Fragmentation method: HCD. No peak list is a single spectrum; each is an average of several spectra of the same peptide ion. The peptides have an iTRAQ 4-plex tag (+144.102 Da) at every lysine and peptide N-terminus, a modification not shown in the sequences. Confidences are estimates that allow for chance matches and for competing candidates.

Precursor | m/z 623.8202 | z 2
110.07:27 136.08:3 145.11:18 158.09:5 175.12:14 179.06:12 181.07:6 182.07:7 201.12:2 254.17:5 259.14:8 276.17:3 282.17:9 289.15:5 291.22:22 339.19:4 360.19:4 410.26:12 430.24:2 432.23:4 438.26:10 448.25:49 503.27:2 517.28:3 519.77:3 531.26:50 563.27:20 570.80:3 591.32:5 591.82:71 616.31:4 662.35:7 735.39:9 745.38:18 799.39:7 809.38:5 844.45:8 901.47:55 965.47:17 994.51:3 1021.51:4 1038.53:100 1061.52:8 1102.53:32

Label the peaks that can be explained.
175.12	y1+ +R
276.17	y2+ +T
448.25	y4+ +AT
662.35	y6+ +VD
809.38	y7+ +M[+15.9949]
965.47	y9+ +GV
282.17	b1+ +H
339.19	b2+ +G
438.26	b3+ +V
799.39	b6+ +M[+15.9949]VD
158.09	y1-NH3+
259.14	y2-NH3+
360.19	y3-NH3+
430.24	y4-H2O+
745.38	y7-CH4SO+
844.45	y8-CH4SO+
901.47	y9-CH4SO+
735.39	b6-CH4SO+
254.17	a1+
410.26	a3+
591.82	p-CH4SO++
110.07	H immonium
145.11	cleaved tag

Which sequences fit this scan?
HGVM[+15.9949]VDATTR (0.99)

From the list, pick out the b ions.
b1, b2, b3 and b6.

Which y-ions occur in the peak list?
y1, y2, y4, y6, y7 and y9.

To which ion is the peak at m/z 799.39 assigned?
m/z 799.39 = b6+; the first 6 residues (HGVMVD), charge 1+.